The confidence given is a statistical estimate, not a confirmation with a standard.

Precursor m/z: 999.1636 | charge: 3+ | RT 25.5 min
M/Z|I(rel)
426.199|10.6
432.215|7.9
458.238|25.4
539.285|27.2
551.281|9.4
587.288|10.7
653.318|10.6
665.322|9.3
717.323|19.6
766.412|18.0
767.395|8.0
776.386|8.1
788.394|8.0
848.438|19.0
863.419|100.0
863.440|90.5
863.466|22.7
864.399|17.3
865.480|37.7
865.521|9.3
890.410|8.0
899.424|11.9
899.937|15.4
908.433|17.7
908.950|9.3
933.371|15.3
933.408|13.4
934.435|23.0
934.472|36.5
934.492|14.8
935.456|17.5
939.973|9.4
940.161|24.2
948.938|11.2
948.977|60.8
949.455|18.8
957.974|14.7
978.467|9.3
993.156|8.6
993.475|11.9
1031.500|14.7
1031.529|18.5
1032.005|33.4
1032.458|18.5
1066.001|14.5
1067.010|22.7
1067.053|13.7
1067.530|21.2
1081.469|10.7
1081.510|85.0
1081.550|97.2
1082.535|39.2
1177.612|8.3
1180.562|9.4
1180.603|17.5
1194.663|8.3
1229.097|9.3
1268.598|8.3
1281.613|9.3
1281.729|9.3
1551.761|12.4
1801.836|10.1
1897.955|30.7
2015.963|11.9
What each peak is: [(551.281, "y5"), (665.322, "y6"), (863.419, "y8"), (432.215, "y8++"), (934.472, "y9"), (1180.603, "y11"), (1801.836, "y17"), (957.974, "y18++"), (2015.963, "y19"), (1066.001, "y20++"), (1229.097, "y23++"), (539.285, "b5"), (653.318, "b6"), (766.412, "b7"), (865.480, "b8"), (1081.550, "b10"), (1551.761, "b15"), (949.455, "y18-NH3++"), (848.438, "b8-NH3"), (1177.612, "b11-NH3"), (993.156, "parent-H2O+++"), (993.475, "parent-NH3+++"), (426.199, "int(NPDV)")]
Putative peptide: LNPDVNLVDTLNGGEYTVFAPTNAAFDK 90%
Elemental formula: C134H203N33O45
Theoretical neutral mass: 2994.4611 Da
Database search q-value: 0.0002

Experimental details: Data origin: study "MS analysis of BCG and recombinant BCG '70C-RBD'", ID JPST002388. The study checks expression of a recombinant fusion protein (MPB70 C-terminal region with the SARS-CoV-2 spike receptor-binding domain) in Mycobacterium bovis BCG. Culture filtrate and cell lysate of parental BCG and recombinant BCG 70C-RBD were separated by SDS-PAGE, and bands near 40 and 60 kDa were analysed by LC-MS/MS. Recorded for this sample: organism: Mycobacterium bovis BCG; medium: Sauton medium; extract: SDS-PAGE gel band, in-gel trypsin digest. The enzyme used for digestion was trypsin. The data come from TripleTOF 5600.